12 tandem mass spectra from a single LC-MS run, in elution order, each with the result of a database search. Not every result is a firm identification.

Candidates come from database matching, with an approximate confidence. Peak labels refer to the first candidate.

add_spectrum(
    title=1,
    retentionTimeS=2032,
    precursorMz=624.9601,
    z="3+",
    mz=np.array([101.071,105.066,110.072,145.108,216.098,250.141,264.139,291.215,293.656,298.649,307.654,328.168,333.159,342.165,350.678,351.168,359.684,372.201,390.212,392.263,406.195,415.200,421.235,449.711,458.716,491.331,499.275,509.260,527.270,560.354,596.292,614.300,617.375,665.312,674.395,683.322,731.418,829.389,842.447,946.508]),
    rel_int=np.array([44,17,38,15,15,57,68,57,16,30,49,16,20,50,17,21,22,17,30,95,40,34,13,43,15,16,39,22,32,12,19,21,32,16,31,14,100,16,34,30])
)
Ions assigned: y1+ 291.215; y2+ 392.263; y3+ 491.331; b3+ 390.212; b4+ 527.270; b4++ 264.139; b5+ 614.300; b5++ 307.654; b6++ 351.168; b7+ 829.389; b7++ 415.200; b8++ 458.716; y4-H3PO4+ 560.354; y5-H3PO4+ 617.375; y6-H3PO4+ 674.395; y7-H3PO4+ 731.418; y9-H3PO4+ 946.508; b3-H2O+ 372.201; b4-H2O+ 509.260; b5-H2O+ 596.292; b5-H2O++ 298.649; b6-H2O+ 683.322; b6-H2O++ 342.165; b7-H2O++ 406.195; b8-H2O++ 449.711; a4+ 499.275; internal SQ 216.098; immonium Q 101.071; immonium H 110.072; whole tag 145.108
Suggested sequence: [+144.1021]-ASSHSSQSQGGGS[+79.9663]VTK[+144.1021]
Probability correct: 0.99
Modifications: an iTRAQ 4-plex tag on the N-terminus, phosphorylation on S13 and an iTRAQ 4-plex tag on K16
Elemental formula: C66[13C]6H122N23[15N]2O31P
Cleavages seen: 9 of 15

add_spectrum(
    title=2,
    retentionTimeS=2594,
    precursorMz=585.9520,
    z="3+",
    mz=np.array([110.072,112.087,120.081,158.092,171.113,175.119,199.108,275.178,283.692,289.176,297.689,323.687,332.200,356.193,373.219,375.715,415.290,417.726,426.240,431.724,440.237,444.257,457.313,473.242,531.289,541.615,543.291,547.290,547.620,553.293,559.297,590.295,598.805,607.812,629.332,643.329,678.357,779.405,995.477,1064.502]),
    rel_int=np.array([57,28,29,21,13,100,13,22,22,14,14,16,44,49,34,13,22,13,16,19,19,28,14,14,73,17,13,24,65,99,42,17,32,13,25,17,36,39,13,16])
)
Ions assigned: y1+ 175.119; y3+ 373.219; y4+ 444.257; y5+ 531.289; y6+ 678.357; y7+ 779.405; y9+ 995.477; b2+ 457.313; b3++ 297.689; y1-NH3+ 158.092; y3-NH3+ 356.193; y10-H3PO4+ 1064.502; b3-NH3++ 289.176; b4-H3PO4++ 332.200; b5-H3PO4++ 375.715; b6-H3PO4++ 440.237; b9-H3PO4++ 607.812; b10-H3PO4++ 643.329; p-H3PO4+++ 553.293; internal PT-CO 171.113; internal PT 199.108; immonium H 110.072; immonium R-NH3 112.087; immonium F 120.081
Suggested sequence: [+144.1021]-RRHS[+79.9663]SETFSAPTR
Probability correct: 0.98
Modifications: an iTRAQ 4-plex tag on the N-terminus and phosphorylation on S4
Elemental formula: C67[13C]3H115N25[15N]O25P
Cleavages seen: 9 of 12

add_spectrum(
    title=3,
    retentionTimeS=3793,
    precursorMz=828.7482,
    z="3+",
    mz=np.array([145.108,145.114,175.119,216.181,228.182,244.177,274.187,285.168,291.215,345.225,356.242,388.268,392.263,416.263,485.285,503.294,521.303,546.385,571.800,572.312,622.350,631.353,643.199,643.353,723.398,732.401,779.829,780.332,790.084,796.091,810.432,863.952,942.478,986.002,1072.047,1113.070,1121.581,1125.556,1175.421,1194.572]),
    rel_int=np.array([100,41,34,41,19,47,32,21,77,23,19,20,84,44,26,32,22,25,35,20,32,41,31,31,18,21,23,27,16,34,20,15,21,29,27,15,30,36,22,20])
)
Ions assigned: y1+ 291.215; y2+ 392.263; y3+ 521.303; y4+ 622.350; y5+ 723.398; y6+ 810.432; y9+ 1125.556; b1+ 244.177; b2+ 345.225; b3+ 416.263; b4+ 503.294; b7+ 732.401; y1-NH3+ 274.187; y10-H3PO4+ 1194.572; y16-H3PO4++ 942.478; y17-H3PO4++ 986.002; y19-H3PO4++ 1072.047; b4-H2O+ 485.285; b5-H2O+ 572.312; b6-H2O+ 643.353; b11-H3PO4++ 631.353; a1+ 216.181; a3+ 388.268; p-H3PO4+++ 796.091; whole tag 145.108
Suggested sequence: [+144.1021]-VTASSAATSK[+144.1021]S[+79.9663]PSMSTTETK[+144.1021]
Probability correct: 0.90
Modifications: an iTRAQ 4-plex tag on the N-terminus, an iTRAQ 4-plex tag on K10, phosphorylation on S11 and an iTRAQ 4-plex tag on K20
Elemental formula: C91[13C]9H175N25[15N]3O40PS
Cleavages seen: 12 of 19

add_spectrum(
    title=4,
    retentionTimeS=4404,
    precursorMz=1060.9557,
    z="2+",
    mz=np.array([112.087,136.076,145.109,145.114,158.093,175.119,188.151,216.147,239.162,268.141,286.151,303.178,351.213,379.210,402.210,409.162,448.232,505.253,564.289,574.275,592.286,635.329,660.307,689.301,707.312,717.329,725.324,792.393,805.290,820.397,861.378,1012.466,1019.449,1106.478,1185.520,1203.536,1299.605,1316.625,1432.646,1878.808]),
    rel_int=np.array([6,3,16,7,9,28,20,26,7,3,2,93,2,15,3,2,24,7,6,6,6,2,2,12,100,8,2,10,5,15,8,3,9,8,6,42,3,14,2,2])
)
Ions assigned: y1+ 175.119; y3+ 303.178; y8+ 660.307; y9+ 717.329; y11+ 861.378; y13+ 1019.449; y14+ 1106.478; y15+ 1203.536; y16+ 1316.625; b1+ 216.147; b2+ 379.210; b6+ 805.290; y1-NH3+ 158.093; y3-NH3+ 286.151; y15-H2O+ 1185.520; y16-NH3+ 1299.605; b3-H3PO4+ 448.232; b4-H3PO4+ 505.253; b5-H3PO4+ 592.286; b6-H3PO4+ 707.312; b7-H3PO4+ 820.397; a1+ 188.151; a2+ 351.213; immonium R-NH3 112.087; immonium Y 136.076; whole tag 145.109
Suggested sequence: [+144.1021]-AYS[+79.9663]GSDLPSGTGSGGGGADGAR
Probability correct: 0.95
Modifications: an iTRAQ 4-plex tag on the N-terminus and phosphorylation on S3
Elemental formula: C79[13C]3H130N26[15N]O37P
Cleavages seen: 11 of 21

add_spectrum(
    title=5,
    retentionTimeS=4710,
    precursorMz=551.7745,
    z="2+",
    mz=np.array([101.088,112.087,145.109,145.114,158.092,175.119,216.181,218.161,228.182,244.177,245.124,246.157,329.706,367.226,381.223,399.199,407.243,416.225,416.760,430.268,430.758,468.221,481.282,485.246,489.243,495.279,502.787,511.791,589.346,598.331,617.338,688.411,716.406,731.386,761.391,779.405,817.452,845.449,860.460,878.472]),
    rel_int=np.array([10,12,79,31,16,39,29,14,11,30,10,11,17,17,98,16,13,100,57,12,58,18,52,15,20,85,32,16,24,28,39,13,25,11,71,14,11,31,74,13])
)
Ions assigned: y1+ 175.119; y4+ 416.225; b1+ 244.177; b2+ 407.243; y1-NH3+ 158.092; y2-NH3+ 245.124; y4-NH3+ 399.199; y5-H3PO4+ 485.246; y6-H3PO4+ 598.331; y7-H3PO4+ 761.391; b4-H3PO4+ 589.346; a1+ 216.181; p-H3PO4++ 502.787; immonium R-NH3 112.087; whole tag 145.109
Suggested sequence: [+144.1021]-VYLS[+79.9663]PGSR
Probability correct: 0.99
Modifications: an iTRAQ 4-plex tag on the N-terminus and phosphorylation on S4
Elemental formula: C43[13C]3H76N12[15N]O16P
Cleavages seen: 4 of 7

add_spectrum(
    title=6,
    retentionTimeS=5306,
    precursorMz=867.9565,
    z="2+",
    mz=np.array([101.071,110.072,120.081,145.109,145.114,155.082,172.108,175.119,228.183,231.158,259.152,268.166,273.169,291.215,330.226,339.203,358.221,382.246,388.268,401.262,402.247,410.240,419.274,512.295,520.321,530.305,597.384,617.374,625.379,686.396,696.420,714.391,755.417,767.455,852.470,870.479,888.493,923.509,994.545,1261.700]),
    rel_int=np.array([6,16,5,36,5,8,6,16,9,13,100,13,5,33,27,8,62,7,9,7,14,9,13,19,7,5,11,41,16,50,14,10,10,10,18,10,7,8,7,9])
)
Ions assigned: y1+ 291.215; y2+ 419.274; y3+ 520.321; y4+ 617.374; b1+ 259.152; b2+ 358.221; b4+ 512.295; b5+ 625.379; b6+ 696.420; b7+ 767.455; y2-H2O+ 401.262; y2-NH3+ 402.247; y5-H3PO4+ 686.396; y7-H3PO4+ 870.479; a1+ 231.158; a2+ 330.226; a5+ 597.384; internal PG 155.082; internal PGL 268.166; internal PGLA 339.203; internal PGLAA 410.240; immonium Q 101.071; whole tag 145.109
Suggested sequence: [+144.1021]-NVPGLAAPSS[+79.9663]PTQK[+144.1021]
Probability correct: 0.85
Alternatives: [+144.1021]-NVPGLAAPS[+79.9663]SPTQK[+144.1021] [0.10]
Modifications: an iTRAQ 4-plex tag on the N-terminus, phosphorylation on S10 and an iTRAQ 4-plex tag on K14
Elemental formula: C67[13C]6H124N19[15N]2O25P
Cleavages seen: 10 of 13

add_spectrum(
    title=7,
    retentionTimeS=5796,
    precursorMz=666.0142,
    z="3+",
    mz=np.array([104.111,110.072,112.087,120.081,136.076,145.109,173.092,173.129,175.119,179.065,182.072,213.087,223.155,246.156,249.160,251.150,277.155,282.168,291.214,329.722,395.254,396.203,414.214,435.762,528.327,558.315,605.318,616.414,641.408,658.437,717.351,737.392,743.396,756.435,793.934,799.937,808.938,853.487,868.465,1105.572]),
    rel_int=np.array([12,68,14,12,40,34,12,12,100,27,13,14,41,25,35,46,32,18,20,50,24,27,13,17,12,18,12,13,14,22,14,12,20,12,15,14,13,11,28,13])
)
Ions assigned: y1+ 175.119; y5+ 658.437; y5++ 329.722; y7++ 435.762; b1+ 282.168; b2+ 395.254; b3+ 558.315; y4-NH3+ 528.327; y5-NH3+ 641.408; y6-NH3+ 756.435; y7-NH3+ 853.487; y14-H3PO4++ 808.938; internal PD 213.087; internal LY-CO 249.160; internal LY 277.155; immonium H 110.072; immonium R-NH3 112.087; immonium Y 136.076; whole tag 145.109
Suggested sequence: [+144.1021]-HLYIS[+79.9663]SSNPDLITRR
Probability correct: 0.40
Alternatives: [+144.1021]-HLYISS[+79.9663]SNPDLITRR [0.30]; [+144.1021]-HLYISSS[+79.9663]NPDLITRR [0.15]

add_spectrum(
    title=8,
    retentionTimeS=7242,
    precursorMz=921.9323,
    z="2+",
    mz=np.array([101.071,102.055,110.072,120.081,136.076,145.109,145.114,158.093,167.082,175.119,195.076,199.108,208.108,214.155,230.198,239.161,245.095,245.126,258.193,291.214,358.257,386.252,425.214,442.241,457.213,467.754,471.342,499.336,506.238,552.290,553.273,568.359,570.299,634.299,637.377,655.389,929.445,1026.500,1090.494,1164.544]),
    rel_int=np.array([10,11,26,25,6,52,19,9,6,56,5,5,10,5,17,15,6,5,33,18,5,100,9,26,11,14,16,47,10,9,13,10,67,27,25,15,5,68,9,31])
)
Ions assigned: y1+ 175.119; y4+ 506.238; y5+ 634.299; y9+ 1090.494; b1+ 258.193; b2+ 386.252; b3+ 499.336; y1-NH3+ 158.093; y2-NH3+ 245.126; y4-CH4SO+ 442.241; y5-CH4SO+ 570.299; y8-CH4SO+ 929.445; y9-CH4SO+ 1026.500; b4-H2O+ 568.359; b5-H3PO4+ 655.389; a1+ 230.198; a2+ 358.257; a3+ 471.342; internal PM[+15.9949] 245.095; immonium Q 101.071; immonium F 120.081; whole tag 145.109
Suggested sequence: [+144.1021]-LQISS[+79.9663]PPFDQPM[+15.9949]SR
Probability correct: 0.65
Alternatives: [+144.1021]-LQIS[+79.9663]SPPFDQPM[+15.9949]SR [0.35]

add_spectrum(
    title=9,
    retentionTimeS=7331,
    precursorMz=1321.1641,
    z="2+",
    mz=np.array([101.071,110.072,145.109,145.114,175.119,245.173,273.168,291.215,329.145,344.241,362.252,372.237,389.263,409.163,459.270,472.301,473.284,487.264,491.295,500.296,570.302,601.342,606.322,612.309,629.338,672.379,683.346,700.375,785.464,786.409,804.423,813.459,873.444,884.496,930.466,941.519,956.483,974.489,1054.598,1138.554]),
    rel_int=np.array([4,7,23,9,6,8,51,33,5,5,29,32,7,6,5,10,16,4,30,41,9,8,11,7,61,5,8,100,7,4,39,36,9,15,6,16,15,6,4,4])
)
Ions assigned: y1+ 291.215; y2+ 362.252; y3+ 491.295; y4+ 606.322; y6+ 804.423; b1+ 273.168; b2+ 372.237; b3+ 500.296; b4+ 629.338; b5+ 700.375; b6+ 813.459; b7+ 884.496; b8+ 941.519; b9+ 1054.598; y3-H2O+ 473.284; y6-H2O+ 786.409; y7-H3PO4+ 873.444; y8-H3PO4+ 974.489; b4-NH3+ 612.309; b5-NH3+ 683.346; a1+ 245.173; a2+ 344.241; a3+ 472.301; a4+ 601.342; a5+ 672.379; a6+ 785.464; internal QEA 329.145; immonium Q 101.071; whole tag 145.109
Suggested sequence: [+144.1021]-QVQEAIAGISSAAQATS[+79.9663]PTDEAK[+144.1021]
Probability correct: 0.85
Modifications: an iTRAQ 4-plex tag on the N-terminus, phosphorylation on S17 and an iTRAQ 4-plex tag on K23
Elemental formula: C102[13C]6H182N29[15N]2O43P
Cleavages seen: 14 of 22

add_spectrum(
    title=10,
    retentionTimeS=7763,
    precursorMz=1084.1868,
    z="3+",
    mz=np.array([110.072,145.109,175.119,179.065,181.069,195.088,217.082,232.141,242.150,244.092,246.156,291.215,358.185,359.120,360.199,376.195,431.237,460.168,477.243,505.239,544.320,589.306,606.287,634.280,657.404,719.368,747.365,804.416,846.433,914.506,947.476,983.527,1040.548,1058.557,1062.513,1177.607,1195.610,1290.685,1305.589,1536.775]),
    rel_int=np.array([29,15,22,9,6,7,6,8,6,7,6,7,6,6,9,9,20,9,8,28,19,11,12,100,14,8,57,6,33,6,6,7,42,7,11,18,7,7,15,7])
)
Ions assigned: y1+ 175.119; y2+ 246.156; y3+ 360.199; y4+ 431.237; y5+ 544.320; y6+ 657.404; y8+ 914.506; b1+ 232.141; b3+ 376.195; b4+ 505.239; b5+ 634.280; b6+ 747.365; b7+ 846.433; b8+ 947.476; b9+ 1062.513; b12+ 1305.589; y9-H3PO4+ 983.527; y10-H3PO4+ 1040.548; y11-H3PO4+ 1177.607; y11-H3PO4++ 589.306; y12-H3PO4+ 1290.685; b3-H2O+ 358.185; a4+ 477.243; a5+ 606.287; a6+ 719.368; internal HG 195.088; internal SE 217.082; internal LQ 242.150; internal DAG 244.092; internal DAGD 359.120; immonium H 110.072; whole tag 145.109
Suggested sequence: [+144.1021]-SGSEEIVTDAGDLQAGTSLHGS[+79.9663]QELLANAR
Probability correct: 0.99
Modifications: an iTRAQ 4-plex tag on the N-terminus and phosphorylation on S22
Elemental formula: C128[13C]3H217N39[15N]O54P
Cleavages seen: 16 of 29

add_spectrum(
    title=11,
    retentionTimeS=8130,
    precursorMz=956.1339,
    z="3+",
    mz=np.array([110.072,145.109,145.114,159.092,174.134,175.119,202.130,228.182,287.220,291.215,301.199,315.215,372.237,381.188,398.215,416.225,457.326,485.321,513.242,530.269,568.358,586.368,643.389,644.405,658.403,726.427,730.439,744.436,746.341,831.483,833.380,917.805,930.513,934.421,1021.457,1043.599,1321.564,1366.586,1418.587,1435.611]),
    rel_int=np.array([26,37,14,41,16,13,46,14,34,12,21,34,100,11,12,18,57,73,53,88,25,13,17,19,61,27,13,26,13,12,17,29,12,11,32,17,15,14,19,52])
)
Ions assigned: y5+ 530.269; y7+ 746.341; y8+ 833.380; y9+ 934.421; y10+ 1021.457; b1+ 202.130; b2+ 315.215; b3+ 372.237; b4+ 485.321; b5+ 586.368; b6+ 643.389; b7+ 744.436; b8+ 930.513; b9+ 1043.599; b10++ 658.403; y5-NH3+ 513.242; y13-H3PO4+ 1366.586; b5-H2O+ 568.358; b7-H2O+ 726.427; a1+ 174.134; a2+ 287.220; a4+ 457.326; internal PSGR 398.215; immonium W 159.092; whole tag 145.109
Suggested sequence: [+144.1021]-GLGLTGTWLK[+144.1021]SS[+79.9663]FESTSSEPSGRN
Probability correct: 0.55
Alternatives: [+144.1021]-GLGLTGTWLK[+144.1021]S[+79.9663]SFESTSSEPSGRN [0.25]; [+144.1021]-GLGLTGTWLK[+144.1021]SSFES[+79.9663]TSSEPSGRN [0.15]

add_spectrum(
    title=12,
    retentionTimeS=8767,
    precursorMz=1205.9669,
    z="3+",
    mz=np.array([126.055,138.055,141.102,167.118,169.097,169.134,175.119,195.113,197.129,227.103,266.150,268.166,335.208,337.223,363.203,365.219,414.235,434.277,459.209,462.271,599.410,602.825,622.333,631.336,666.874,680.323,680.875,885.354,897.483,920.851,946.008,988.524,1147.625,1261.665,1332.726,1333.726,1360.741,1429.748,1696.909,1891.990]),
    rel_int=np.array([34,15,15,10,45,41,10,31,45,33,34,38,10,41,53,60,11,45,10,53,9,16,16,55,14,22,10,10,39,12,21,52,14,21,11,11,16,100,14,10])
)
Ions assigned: y1+ 175.119; y9+ 988.524; y14+ 1429.748; y17+ 1696.909; y18++ 897.483; y19++ 946.008; b11++ 680.323; b3-H3PO4+ 599.410; b9-H3PO4+ 1147.625; b10-H3PO4++ 602.825; b11-H3PO4+ 1261.665; b11-H3PO4++ 631.336; b12-H3PO4+ 1360.741; b12-H3PO4++ 680.875; internal APP 266.150; internal PVA 268.166; internal APPP 363.203; internal PVAP 365.219; internal PVAPP 462.271
Suggested sequence: [+144.1021]-K[+144.1021]LS[+79.9663]TTGSSDGGVPVAPPPAVPSSGLPASVMTNIR
Probability correct: 0.35
Alternatives: [+144.1021]-K[+144.1021]LSTTGSS[+79.9663]DGGVPVAPPPAVPSSGLPASVMTNIR [0.15]; [+144.1021]-K[+144.1021]LSTTGS[+79.9663]SDGGVPVAPPPAVPSSGLPASVMTNIR [0.15]; [+144.1021]-K[+144.1021]LSTT[+79.9663]GSSDGGVPVAPPPAVPSSGLPASVMTNIR [0.10]

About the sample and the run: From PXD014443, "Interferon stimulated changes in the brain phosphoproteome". Species sampled: Mus musculus. The study asks how type I interferon (IFN-α) changes protein phosphorylation in the brain. Primary mouse microglia and astrocytes were treated with IFN-α for 0, 5, 15 and 30 min, and cerebella of transgenic GIFN39 mice with brain-targeted IFN-α production were compared with wild-type mice. Conditions were multiplexed with isobaric labels, and peptides were split into phospho-enriched and non-phosphorylated populations with HILIC fractionation. The protease used was trypsin. The experiment used Q Exactive as its mass spectrometer.